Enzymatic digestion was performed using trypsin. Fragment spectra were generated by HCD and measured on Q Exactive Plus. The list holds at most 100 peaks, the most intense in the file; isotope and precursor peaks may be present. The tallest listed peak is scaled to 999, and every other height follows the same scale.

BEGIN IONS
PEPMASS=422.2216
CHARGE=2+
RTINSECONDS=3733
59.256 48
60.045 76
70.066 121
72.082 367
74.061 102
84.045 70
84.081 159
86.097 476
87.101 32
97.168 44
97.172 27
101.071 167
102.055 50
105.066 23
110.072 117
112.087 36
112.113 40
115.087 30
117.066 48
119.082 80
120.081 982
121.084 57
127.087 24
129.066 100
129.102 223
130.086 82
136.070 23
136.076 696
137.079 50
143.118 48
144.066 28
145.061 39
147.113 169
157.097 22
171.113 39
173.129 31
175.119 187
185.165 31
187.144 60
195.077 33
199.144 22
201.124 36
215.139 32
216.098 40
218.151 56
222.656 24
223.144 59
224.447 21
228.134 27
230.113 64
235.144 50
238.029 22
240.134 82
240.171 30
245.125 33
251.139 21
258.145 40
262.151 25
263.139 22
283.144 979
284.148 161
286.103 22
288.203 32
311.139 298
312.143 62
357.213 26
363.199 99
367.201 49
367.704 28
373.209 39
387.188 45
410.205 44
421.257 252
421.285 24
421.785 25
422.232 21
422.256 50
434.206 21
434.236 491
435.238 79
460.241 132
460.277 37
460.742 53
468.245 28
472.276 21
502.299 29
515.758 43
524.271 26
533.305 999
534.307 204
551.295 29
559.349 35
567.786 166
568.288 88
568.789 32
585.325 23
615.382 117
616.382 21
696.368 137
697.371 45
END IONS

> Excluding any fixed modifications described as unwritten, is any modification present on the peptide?
No reportable modification.

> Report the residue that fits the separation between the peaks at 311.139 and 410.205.
Measured gap 99.066 versus residue mass 99.068: a match to valine (V).

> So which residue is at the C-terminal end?
Arginine [R].

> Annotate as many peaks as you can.
175.119: y1 +R, 262.151: y2 +S, 363.199: y3 +T, 434.236: y4 +A, 533.305: y5 +V, 696.368: y6 +Y, 311.139: b2 +FY, 410.205: b3 +V, 245.125: y2-NH3, 283.144: a2, 143.118: int VA-CO, 171.113: int VA, 235.144: int YV-CO, 263.139: int YV, 60.045: imm(S), 72.082: imm(V), 74.061: imm(T), 112.087: imm(R-NH3), 120.081: imm(F), 136.076: imm(Y), 121.084: imm(F) M+1, 137.079: imm(Y) M+1, 284.148: a2 M+1, 312.143: b2 M+1, 435.238: y4 M+1, 534.307: y5 M+1, 697.371: y6 M+1

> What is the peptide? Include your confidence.
- FYVATSR [very strong]

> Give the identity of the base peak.
The peak at m/z 533.305 is y5: the last 5 residues (VATSR), charge 1+.

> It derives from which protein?
ABC-type glutathione-S-conjugate transporter (MRP, Q7KTC0), residues 1149 to 1155 (other genes whose proteins hold it: 1).

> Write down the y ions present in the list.
y1, y2, y3, y4, y5 and y6.